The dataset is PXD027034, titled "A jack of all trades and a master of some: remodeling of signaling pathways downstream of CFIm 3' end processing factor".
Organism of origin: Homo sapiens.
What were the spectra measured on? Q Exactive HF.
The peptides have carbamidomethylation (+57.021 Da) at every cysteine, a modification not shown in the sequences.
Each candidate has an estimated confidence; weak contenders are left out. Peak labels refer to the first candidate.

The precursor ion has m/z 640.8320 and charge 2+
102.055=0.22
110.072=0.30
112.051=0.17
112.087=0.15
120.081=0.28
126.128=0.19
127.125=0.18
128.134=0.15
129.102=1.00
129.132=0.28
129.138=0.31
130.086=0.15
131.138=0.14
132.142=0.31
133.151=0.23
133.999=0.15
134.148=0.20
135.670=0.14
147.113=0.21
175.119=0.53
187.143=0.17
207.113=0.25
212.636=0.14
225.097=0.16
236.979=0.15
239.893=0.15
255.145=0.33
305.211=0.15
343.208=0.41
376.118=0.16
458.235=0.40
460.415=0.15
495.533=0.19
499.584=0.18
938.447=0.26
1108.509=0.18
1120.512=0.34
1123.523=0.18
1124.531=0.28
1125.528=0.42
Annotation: -
Assignment: no reliable match
Neutral mass: 1279.649 Da